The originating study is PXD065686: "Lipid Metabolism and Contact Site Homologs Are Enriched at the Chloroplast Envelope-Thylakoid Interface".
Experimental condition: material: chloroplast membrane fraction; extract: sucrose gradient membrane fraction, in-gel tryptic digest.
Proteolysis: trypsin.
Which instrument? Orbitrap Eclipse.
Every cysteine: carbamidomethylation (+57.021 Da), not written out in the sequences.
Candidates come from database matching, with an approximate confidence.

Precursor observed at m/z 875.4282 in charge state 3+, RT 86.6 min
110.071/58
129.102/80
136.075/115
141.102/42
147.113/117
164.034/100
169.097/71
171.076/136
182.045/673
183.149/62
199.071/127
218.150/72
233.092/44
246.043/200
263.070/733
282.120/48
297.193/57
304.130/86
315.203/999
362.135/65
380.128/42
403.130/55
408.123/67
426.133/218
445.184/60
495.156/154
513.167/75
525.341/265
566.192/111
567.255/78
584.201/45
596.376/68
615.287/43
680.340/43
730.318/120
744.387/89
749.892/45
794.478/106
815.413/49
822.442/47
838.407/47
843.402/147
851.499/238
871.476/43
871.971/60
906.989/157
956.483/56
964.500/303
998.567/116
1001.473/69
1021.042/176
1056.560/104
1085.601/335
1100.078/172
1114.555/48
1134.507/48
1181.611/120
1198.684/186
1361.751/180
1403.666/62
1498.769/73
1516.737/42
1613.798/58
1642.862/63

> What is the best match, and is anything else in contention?
DM(ox)YSALN(deam)AVSGHYISFGPTAPIPAK
Match confidence: firm, 99%

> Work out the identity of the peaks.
{"315.203": "y3", "263.070": "b2", "1085.601": "y11", "964.500": "y19^2", "525.341": "y5", "851.499": "y9", "426.133": "b3", "1198.684": "y12", "1361.751": "y13", "1021.042": "y20^2", "1100.078": "y22^2", "906.989": "y18^2", "495.156": "b4-H2O", "199.071": "b2-CH4SO", "1181.611": "y23^2", "147.113": "y1", "998.567": "y10", "136.075": "imm. Y", "566.192": "b5-H2O", "794.478": "y8", "1056.560": "y21^2", "129.102": "y1-H2O", "513.167": "b4", "218.150": "y2", "169.097": "int(AP)", "596.376": "y6", "408.123": "b3-H2O", "362.135": "b3-CH4SO", "1642.862": "y16", "871.971": "y17^2 isotope", "445.184": "int(SGHY)", "110.071": "imm. H", "297.193": "y3-H2O", "282.120": "int(SGH)", "584.201": "b5", "871.476": "y17^2", "141.102": "int(AP-CO)"}